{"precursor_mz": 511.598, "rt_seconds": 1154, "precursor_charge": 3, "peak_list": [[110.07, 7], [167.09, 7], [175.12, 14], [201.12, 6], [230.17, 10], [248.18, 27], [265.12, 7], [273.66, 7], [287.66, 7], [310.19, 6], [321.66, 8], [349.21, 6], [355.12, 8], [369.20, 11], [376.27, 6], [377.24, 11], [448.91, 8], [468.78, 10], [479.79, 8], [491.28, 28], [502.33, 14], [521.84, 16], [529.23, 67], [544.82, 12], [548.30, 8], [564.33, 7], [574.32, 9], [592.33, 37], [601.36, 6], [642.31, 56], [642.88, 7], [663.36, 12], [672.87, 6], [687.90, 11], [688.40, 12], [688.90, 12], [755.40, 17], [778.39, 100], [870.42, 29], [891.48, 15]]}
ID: (+229.16)-FNTADIIC(+57.02)H(+57.02)R (confidence 90%)
Mods: a TMT 6/10/11-plex tag on the N-terminus, carbamidomethylation on C8 and carbamidomethylation on H9; Formula: C63[13C]4H106N19[15N]O19S; Bonds covered: 9 of 9; Organism: Chaetomium thermophilum; Neutral mass: 1531.772 Da; Order not shown by the fragments: none
Peaks accounted for:
b5 778.39
y3 529.23
y4 642.31
b3 592.33
y6 870.42
b2 491.28
y5 755.40
b6 891.48
y1 175.12
b4 663.36
b1 377.24
y2 369.20
tag ion 230.17
b3-H2O 574.32
y4 2+ 321.66
internal C(+57.02)H(+57.02) 355.12
imm(H) 110.07
a3 564.33
y3 2+ 265.12

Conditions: Source organism: Thermochaetoides thermophila. Sample details: strain: CGMCC 3.17990; material: mycelium; medium: CCM medium; time: 3 days growth; temperature: 30, 50 and 55 °C mixed in one TMT set; fraction: 12. Digested with trypsin. MS instrument: Q Exactive Plus | fragmentation: HCD.